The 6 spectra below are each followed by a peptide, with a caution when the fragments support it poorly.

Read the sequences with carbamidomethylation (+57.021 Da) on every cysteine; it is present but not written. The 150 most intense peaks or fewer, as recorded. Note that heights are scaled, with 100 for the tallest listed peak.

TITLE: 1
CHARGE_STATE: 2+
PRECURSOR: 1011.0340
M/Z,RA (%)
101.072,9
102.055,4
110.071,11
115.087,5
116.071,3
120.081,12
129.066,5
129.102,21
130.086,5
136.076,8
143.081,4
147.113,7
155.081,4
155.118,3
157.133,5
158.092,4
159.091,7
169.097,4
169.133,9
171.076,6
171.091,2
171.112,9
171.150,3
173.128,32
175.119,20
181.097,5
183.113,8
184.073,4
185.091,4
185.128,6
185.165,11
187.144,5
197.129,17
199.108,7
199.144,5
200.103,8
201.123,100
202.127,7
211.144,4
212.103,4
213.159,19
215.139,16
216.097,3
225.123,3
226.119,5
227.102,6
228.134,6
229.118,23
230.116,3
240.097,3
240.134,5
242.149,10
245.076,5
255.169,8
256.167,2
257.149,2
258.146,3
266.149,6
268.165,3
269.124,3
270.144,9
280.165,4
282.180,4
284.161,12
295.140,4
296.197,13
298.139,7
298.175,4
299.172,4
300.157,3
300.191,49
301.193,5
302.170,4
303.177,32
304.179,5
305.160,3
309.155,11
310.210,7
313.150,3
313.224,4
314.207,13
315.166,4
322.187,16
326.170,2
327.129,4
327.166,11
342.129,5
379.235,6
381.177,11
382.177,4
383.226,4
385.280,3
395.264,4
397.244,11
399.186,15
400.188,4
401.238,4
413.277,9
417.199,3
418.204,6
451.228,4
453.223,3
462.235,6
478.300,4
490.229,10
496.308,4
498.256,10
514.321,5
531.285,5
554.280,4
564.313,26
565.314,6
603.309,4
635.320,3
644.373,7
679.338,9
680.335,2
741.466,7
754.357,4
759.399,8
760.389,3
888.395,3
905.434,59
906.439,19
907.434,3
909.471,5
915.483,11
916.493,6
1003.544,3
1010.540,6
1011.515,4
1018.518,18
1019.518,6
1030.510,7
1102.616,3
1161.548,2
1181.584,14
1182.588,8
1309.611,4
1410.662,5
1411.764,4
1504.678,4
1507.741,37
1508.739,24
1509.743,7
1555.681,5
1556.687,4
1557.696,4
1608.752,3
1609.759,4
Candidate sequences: {"TVVLTPTQYLPEDLEFR": 0.99}
Explained peaks:
b2: 201.12
y7: 905.43
b3: 300.19
y12: 1507.74
a2: 173.13
y4: 564.31
y12 isotope: 1508.74
internal-DL: 229.12
y1: 175.12
y7 isotope: 906.44
internal-VL: 213.16
y8: 1018.52
internal-LT-H2O: 197.13
y2: 322.19
internal-LT: 215.14
y9: 1181.58
internal-VLT-H2O: 296.20
internal-VLT: 314.21
F immonium: 120.08
internal-VL-CO: 185.17
internal-PTQ: 327.17
internal-PTQ-H2O: 309.16
internal-PTQY: 490.23
b4: 413.28
y5: 679.34
internal-TP-CO: 171.11
Q immonium: 101.07
y9 isotope: 1182.59
Y immonium: 136.08
b2-H2O: 183.11
y12 2nd isotope: 1509.74
b2 isotope: 202.13
internal-TP: 199.11
y4 isotope: 565.31
y8 isotope: 1019.52
internal-PE: 227.10
internal-ED: 245.08
internal-TP-H2O: 181.10
internal-VV: 199.14
internal-LT-CO: 187.14
internal-PED: 342.13
b5: 514.32
b3 isotope: 301.19
y2-H2O: 304.18
internal-PTQYL: 603.31
b4-H2O: 395.26
b3-H2O: 282.18
internal-LP: 211.14
b5-H2O: 496.31
y3: 451.23
y1-NH3: 158.09
E immonium: 102.06
b9: 1003.54
a4: 385.28
y2-NH3: 305.16
internal-VV-CO: 171.15
internal-TPT: 300.16
y5 isotope: 680.34

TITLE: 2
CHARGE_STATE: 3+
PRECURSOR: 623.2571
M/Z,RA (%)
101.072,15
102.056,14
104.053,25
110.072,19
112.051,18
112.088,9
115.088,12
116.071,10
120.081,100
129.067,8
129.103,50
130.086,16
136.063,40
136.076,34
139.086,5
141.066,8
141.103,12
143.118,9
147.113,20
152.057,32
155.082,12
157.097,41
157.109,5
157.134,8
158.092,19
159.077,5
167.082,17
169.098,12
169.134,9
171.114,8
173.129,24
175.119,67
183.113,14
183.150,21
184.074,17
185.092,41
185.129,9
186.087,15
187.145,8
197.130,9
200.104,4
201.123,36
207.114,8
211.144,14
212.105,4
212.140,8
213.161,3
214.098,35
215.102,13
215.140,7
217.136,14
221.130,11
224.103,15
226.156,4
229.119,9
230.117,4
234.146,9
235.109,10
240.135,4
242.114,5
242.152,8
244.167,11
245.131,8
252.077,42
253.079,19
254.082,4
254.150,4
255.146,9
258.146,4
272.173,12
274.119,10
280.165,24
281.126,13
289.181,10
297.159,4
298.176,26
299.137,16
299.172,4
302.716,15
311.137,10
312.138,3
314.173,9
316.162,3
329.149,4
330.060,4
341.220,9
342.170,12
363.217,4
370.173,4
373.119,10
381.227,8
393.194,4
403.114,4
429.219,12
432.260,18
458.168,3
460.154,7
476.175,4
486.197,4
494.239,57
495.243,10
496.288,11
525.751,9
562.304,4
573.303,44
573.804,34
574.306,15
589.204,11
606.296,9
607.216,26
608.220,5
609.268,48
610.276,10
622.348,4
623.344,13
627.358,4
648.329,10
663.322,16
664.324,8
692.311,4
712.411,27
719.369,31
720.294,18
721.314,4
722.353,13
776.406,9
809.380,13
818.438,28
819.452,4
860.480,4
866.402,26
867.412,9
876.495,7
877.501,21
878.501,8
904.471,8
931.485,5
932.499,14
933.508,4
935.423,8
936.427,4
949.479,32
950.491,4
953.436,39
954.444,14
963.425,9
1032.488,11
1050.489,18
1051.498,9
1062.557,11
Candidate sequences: {"MGSDS[+79.9663]FLPSGSIDTSMR": 0.55, "MGS[+79.9663]DSFLPSGSIDTSMR": 0.40}
The site of the modification is ambiguous.
Explained peaks (top candidate):
F immonium: 120.08
y1: 175.12
y4: 494.24
y5: 609.27
y9: 953.44
b6-H3PO4: 607.22
internal-LPS: 298.18
y8: 866.40
M immonium: 104.05
internal-LPS-H2O: 280.17
y1-NH3: 158.09
b7-H3PO4: 720.29
y10: 1050.49
internal-PSG-H2O: 224.10
y9 isotope: 954.44
y7: 809.38
y6: 722.35
y10-H2O: 1032.49
y4 isotope: 495.24
y5 isotope: 610.28
b4-H2O: 373.12
y10++: 525.75
y8 isotope: 867.41
y10 isotope: 1051.50
R-NH3 immonium: 112.09
y9-H2O: 935.42
b5-H3PO4: 460.15
y1-H2O: 157.11
b6-H3PO4 isotope: 608.22
internal-PSG: 242.11
internal-GSI: 258.15
y3: 393.19
internal-GSI-H2O: 240.14
y9-H2O isotope: 936.43

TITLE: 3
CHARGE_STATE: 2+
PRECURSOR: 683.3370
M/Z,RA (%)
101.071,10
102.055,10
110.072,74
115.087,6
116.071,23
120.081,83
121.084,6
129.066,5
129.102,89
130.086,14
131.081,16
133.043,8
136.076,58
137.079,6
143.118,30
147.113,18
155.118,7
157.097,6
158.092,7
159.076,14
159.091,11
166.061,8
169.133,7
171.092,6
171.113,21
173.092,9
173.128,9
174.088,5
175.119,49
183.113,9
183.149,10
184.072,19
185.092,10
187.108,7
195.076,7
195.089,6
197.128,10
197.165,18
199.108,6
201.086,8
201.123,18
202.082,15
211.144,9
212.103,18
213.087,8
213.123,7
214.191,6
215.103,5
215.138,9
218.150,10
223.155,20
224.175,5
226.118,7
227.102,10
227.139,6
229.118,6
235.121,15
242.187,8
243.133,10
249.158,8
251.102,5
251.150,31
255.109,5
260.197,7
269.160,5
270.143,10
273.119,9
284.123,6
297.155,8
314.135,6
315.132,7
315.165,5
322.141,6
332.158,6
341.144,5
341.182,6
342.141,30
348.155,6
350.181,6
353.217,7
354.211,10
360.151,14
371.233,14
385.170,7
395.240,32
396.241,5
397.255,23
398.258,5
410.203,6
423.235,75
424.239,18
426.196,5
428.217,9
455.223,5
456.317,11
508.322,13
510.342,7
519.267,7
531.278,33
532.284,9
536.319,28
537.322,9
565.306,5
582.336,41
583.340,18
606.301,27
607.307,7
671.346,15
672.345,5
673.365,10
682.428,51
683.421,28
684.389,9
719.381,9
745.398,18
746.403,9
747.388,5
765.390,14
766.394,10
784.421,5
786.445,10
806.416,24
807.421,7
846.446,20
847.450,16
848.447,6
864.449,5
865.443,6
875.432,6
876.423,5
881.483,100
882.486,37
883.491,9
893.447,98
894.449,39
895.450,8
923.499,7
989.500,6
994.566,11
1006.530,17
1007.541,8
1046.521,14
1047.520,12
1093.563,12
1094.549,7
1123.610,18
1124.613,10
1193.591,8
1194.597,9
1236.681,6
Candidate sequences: {"SANSISSISSWAR": 0.90}
Explained peaks:
y8: 893.45
y1: 175.12
y8 isotope: 894.45
b4-H2O: 342.14
y5: 606.30
y7: 806.42
y9: 1006.53
a2: 131.08
b2: 159.08
b4: 360.15
y10: 1093.56
W immonium: 159.09
y6: 719.38
b3: 273.12
y8 2nd isotope: 895.45
y9 isotope: 1007.54
y1-NH3: 158.09
y4: 519.27
y5 isotope: 607.31
y7 isotope: 807.42
y8-H2O: 875.43
y9-NH3: 989.50
a4: 332.16
b3-H2O: 255.11
y8-NH3: 876.42
b5-H2O: 455.22

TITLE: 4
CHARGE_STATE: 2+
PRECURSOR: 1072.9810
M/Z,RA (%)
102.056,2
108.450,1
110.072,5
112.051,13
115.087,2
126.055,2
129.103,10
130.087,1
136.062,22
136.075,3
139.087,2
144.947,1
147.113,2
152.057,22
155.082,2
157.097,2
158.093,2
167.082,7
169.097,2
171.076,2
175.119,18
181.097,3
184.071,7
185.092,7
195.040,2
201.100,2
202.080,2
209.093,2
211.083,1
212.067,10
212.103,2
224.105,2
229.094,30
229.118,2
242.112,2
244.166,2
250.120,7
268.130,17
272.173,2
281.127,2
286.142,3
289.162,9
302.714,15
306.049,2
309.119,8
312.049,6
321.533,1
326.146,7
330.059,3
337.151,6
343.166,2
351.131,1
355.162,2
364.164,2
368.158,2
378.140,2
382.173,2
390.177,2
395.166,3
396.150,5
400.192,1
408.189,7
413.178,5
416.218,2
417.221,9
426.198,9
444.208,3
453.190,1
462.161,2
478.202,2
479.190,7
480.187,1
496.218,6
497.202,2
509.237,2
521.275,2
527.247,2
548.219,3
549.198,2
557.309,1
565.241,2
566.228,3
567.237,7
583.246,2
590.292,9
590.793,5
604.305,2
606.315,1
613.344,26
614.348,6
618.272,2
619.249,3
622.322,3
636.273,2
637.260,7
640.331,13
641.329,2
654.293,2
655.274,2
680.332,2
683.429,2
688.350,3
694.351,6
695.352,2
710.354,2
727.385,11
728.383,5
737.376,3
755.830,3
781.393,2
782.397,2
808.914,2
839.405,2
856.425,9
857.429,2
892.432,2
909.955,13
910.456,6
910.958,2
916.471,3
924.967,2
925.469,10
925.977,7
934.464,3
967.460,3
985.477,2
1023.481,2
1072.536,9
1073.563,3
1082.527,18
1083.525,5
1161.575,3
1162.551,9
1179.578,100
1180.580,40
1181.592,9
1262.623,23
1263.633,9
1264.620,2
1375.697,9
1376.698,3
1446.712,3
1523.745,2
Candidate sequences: {"NNPSTSALT[+79.9663]PPEENPVQNR": 0.99}
Explained peaks:
y10: 1179.58
y10 isotope: 1180.58
b2: 229.09
y5: 613.34
y11-H3PO4: 1262.62
y9: 1082.53
y1: 175.12
internal-PST-H2O: 268.13
y17-H3PO4++: 909.96
y6: 727.39
b2-NH3: 212.07
y11-H3PO4 isotope: 1263.63
y10 2nd isotope: 1181.59
y10++: 590.29
y10-NH3: 1162.55
y7: 856.43
y2: 289.16
y12-H3PO4: 1375.70
y3: 417.22
b3-NH3: 309.12
internal-PS: 185.09
internal-PS-H2O: 167.08
b3: 326.15
b5-H2O: 496.22
y17-H3PO4++ isotope: 910.46
y5 isotope: 614.35
y6 isotope: 728.38
y9 isotope: 1083.53
y10++ isotope: 590.79
b4: 413.18
b4-NH3: 396.15
internal-PST: 286.14
y12-H3PO4 isotope: 1376.70
b4-H2O: 395.17
internal-PSTSA: 444.21
y12-H3PO4++: 688.35
y10-H2O: 1161.58
y8-H2O: 967.46
internal-NP: 212.10
internal-PS-CO: 157.10
b5-NH3: 497.20
b7-NH3: 655.27
y8: 985.48
y7 isotope: 857.43
y6-NH3: 710.35
a2: 201.10
b6-H2O: 583.25
y17-H3PO4++ 2nd isotope: 910.96
y1-NH3: 158.09
y7-NH3: 839.41
E immonium: 102.06
y3-NH3: 400.19
b2-H2O: 211.08

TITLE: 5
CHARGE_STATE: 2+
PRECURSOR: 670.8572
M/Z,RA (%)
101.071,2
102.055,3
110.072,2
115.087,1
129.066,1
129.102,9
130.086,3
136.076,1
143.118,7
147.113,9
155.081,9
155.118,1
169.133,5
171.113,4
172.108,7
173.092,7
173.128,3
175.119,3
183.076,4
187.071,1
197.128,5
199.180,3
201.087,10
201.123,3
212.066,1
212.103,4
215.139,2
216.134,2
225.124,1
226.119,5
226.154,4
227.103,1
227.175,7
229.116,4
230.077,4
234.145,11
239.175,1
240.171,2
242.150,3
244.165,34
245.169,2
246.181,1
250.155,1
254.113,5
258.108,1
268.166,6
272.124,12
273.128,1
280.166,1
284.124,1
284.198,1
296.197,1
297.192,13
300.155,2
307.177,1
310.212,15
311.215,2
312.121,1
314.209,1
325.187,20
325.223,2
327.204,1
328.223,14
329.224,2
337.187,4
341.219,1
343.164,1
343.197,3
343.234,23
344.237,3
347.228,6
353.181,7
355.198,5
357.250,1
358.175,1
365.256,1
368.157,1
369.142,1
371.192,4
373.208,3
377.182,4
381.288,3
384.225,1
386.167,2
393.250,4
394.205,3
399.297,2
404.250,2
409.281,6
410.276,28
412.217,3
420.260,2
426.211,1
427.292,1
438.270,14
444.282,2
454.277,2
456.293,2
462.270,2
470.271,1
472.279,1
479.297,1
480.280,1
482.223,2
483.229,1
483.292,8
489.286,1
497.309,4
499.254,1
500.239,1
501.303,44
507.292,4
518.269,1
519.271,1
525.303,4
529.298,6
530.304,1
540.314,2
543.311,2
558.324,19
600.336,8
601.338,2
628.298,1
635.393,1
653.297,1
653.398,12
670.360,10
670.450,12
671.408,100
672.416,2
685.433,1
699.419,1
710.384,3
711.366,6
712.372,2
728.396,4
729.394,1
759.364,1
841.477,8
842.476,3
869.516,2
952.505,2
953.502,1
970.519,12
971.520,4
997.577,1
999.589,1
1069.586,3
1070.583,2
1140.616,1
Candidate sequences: {"EAAVEIQAGEPVK": 0.99}
Explained peaks:
y3: 343.23
b3: 272.12
y9: 970.52
b2: 201.09
y1-H2O: 129.10
y1: 147.11
y6: 600.34
y8: 841.48
b4-H2O: 353.18
a2: 173.09
y5: 529.30
y7-NH3: 711.37
b3-H2O: 254.11
y7: 728.40
b4: 371.19
b2-H2O: 183.08
y9 isotope: 971.52
y10: 1069.59
y3 isotope: 344.24
y8 isotope: 842.48
y1-NH3: 130.09
a1: 102.06
internal-AAV: 242.15
y7-H2O: 710.38
a4: 343.20
internal-AVE: 300.16
b5-H2O: 482.22
y6 isotope: 601.34
y7-NH3 isotope: 712.37
Q immonium: 101.07
y9-H2O: 952.51
y3-H2O: 325.22
internal-QAGE: 386.17
y10 isotope: 1070.58
b5: 500.24
y11: 1140.62
y2: 246.18
y7 isotope: 729.39
b3 isotope: 273.13
y5 isotope: 530.30
y9-H2O isotope: 953.50
internal-AGE: 258.11
y4: 472.28
b5-H2O isotope: 483.23
internal-GEP: 284.12

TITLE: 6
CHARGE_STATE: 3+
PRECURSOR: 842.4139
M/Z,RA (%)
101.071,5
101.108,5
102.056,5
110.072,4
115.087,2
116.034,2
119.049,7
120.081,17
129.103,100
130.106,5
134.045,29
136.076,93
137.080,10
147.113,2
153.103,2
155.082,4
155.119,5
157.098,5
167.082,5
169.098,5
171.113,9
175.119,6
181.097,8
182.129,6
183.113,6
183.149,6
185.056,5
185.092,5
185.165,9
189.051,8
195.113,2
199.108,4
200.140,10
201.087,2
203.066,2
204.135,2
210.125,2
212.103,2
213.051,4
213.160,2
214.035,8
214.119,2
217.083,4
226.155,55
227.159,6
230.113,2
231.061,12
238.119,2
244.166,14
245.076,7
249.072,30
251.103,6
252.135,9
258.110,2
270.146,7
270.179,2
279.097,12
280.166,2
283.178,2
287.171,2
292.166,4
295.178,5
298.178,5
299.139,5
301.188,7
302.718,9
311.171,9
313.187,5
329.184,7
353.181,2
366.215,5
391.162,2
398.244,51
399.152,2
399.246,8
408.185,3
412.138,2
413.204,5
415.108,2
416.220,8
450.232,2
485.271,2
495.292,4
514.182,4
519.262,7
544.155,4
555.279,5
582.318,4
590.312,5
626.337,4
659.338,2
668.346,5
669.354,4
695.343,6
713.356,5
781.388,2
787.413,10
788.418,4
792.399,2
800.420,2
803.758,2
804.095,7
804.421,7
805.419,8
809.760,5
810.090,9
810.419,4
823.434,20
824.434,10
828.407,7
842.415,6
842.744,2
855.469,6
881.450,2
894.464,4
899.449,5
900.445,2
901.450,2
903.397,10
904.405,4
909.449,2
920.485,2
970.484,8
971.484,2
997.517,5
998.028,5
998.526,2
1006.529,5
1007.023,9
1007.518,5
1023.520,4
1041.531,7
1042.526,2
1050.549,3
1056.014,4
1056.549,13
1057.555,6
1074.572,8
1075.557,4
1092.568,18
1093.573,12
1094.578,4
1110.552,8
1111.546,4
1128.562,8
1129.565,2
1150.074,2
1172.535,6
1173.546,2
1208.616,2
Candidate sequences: {"KAESPLSDAAAS[+79.9663]PKPTAPGPSSPGPK": 0.80, "KAESPLSDAAASPKPT[+79.9663]APGPSSPGPK": 0.15}
The site of the modification is ambiguous.
Explained peaks (top candidate):
y1-H2O: 129.10
y2-H2O: 226.16
y4: 398.24
y9: 823.43
y12: 1092.57
y2: 244.17
y12 isotope: 1093.57
b2: 200.14
y9 isotope: 824.43
internal-PGP: 252.14
parent-H3PO4+++ isotope: 810.09
y22-H3PO4++ isotope: 1007.02
b3-H2O: 311.17
b10: 970.48
b4: 416.22
y12-H2O: 1074.57
y4 isotope: 399.25
y9-H2O: 805.42
b12-H3PO4: 1110.55
b8: 828.41
b11: 1041.53
b3: 329.18
y3: 301.19
internal-PTA: 270.15
y2-H2O isotope: 227.16
b2-H2O: 182.13
b2-NH3: 183.11
parent+++: 842.42
internal-PLSD: 413.20
y22-H3PO4++: 1006.53
y6-NH3: 555.28
y1-H2O isotope: 130.11
internal-SPL: 298.18
parent-H3PO4+++: 809.76
E immonium: 102.06
b9: 899.45
a1: 101.11
y22-H3PO4++ 2nd isotope: 1007.52
b14-H3PO4++: 668.35
parent-H3PO4+++ 2nd isotope: 810.42
y10: 894.46
y12 2nd isotope: 1094.58
y12-NH3: 1075.56
b11-H2O: 1023.52
internal-PKPTA: 495.29
b12-H3PO4 isotope: 1111.55
b9++: 450.23
b9 isotope: 900.45
b11 isotope: 1042.53
y18-H3PO4++: 800.42
y25-H3PO4++: 1150.07
b10 isotope: 971.48
internal-DAA: 258.11
internal-AAA: 214.12
y3-H2O: 283.18
b9 2nd isotope: 901.45
y1: 147.11
y5: 485.27
b9-H2O: 881.45
internal-SPL-H2O: 280.17
parent+++ isotope: 842.74

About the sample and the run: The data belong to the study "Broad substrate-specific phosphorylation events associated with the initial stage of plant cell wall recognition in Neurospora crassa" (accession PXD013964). In terms of species, the sample is from Neurospora crassa. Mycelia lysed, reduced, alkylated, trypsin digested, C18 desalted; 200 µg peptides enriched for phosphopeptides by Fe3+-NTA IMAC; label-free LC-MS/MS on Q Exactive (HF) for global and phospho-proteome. Proteolysis was carried out with trypsin.